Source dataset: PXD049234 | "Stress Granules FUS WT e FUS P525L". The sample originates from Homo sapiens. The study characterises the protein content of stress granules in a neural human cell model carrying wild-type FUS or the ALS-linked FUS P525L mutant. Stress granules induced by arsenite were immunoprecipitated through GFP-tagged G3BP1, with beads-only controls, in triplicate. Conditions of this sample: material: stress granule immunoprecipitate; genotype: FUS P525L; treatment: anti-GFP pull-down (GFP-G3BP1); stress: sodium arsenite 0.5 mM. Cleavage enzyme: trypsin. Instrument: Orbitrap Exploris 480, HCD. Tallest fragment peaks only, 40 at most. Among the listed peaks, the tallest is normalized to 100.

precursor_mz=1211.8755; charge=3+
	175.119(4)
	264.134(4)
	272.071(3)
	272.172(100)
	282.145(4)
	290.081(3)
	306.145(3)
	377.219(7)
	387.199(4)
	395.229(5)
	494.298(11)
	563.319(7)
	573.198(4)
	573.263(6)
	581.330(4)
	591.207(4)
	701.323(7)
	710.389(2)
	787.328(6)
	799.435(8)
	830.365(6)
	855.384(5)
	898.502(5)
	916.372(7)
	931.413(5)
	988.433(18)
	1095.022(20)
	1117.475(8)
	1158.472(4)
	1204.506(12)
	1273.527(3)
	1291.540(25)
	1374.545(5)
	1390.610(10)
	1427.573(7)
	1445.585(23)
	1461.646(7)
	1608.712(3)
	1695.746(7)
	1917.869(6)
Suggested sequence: EC[+57.0215]VDSPVEGGQSEAPPSLVSFAVSSEGTEQGEDPR
Confidence: 0.99
Runners-up: n/a
Calculated mass: 3632.6060 Da
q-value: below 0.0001
Source protein: Synaptopodin-2 (SYNPO2, Q9UMS6)
Taxon: Homo sapiens
Measured neutral mass: 3632.605 Da
Order not shown by the fragments: E1-C2, V3-S5, P6-V7, G9-Q11, S12-E13, P15-V19, G31-E32
Assignments:
mz,ion
175.12,y1
264.13,internal-PPS-18
272.07,b2-18
272.17,y2
282.15,internal-PPS
290.08,b2
306.15,internal-SFA
387.20,y3
395.23,internal-PPSL
494.30,internal-PPSLV
573.20,b5-18
573.26,y5
581.33,internal-PPSLVS
591.21,b5
701.32,y6
787.33,b7
830.37,y7
916.37,b8
931.41,y8
988.43,y9
1095.02,y21^2
1117.48,y10
1158.47,b11
1204.51,y11
1273.53,y12-18
1291.54,y12
1374.55,b13
1390.61,y13
1427.57,b14-18
1445.59,b14
1461.65,y14
1608.71,y15
1695.75,y16